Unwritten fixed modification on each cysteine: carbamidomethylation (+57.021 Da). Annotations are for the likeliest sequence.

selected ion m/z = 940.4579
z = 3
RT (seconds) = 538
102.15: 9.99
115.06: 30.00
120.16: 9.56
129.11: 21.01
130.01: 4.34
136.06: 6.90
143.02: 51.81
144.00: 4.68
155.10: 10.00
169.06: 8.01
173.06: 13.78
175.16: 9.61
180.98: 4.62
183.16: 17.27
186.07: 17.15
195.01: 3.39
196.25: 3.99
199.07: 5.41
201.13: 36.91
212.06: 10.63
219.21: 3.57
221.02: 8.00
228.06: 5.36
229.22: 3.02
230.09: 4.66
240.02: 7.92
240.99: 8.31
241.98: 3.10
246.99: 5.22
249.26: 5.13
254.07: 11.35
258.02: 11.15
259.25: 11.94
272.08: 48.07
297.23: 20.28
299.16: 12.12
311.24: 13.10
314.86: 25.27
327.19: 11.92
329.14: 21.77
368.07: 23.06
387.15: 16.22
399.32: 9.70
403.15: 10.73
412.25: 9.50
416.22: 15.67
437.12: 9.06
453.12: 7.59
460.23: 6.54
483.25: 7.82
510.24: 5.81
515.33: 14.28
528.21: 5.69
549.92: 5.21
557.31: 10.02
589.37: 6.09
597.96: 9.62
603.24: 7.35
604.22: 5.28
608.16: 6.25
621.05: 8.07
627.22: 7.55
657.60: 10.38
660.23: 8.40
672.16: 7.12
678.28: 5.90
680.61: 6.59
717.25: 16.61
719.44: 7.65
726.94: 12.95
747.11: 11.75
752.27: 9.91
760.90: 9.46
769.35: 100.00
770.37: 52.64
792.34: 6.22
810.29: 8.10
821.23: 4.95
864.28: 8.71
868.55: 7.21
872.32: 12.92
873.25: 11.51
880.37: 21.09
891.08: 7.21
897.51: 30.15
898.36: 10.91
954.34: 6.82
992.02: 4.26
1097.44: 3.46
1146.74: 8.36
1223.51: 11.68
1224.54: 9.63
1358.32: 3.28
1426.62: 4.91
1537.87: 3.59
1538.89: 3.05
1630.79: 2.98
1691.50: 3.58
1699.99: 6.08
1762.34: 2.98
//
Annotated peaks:
  769.35 y8
  770.37 y8 13C
  143.02 b2
  272.08 b3
  897.51 y9
  115.06 a2
  329.14 y3
  880.37 y9-NH3
  416.22 y4
  311.24 y3-H2O
  872.32 y17²⁺
  1223.51 y12
  254.07 b3-H2O
  898.36 y9 13C
  752.27 y8-NH3
  1224.54 y12 13C
  175.16 y1
  120.16 immonium F
  760.90 y15-H2O²⁺
  1146.74 y21²⁺
  672.16 y7
  136.06 immonium Y
  510.24 b7-H2O
  528.21 b7
Matches:
  AAEAGGAEEQYGFLTTPTKQPGAQSPGR	90%
Elemental formula: C121H187N35O43 | Mass error: -0.1 ppm | Intensity explained: 43% | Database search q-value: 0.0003 | Residues the ladder does not order: A4-A7, E8-Y11, G12-T16, P17-K19, G22-Q24, P26-G27

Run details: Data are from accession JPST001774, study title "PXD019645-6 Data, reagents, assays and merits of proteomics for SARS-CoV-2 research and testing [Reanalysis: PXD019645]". The sample was digested using trypsin. The instrument was Orbitrap Fusion Lumos. Fragments were measured at unit resolution, so match them within 0.5 m/z.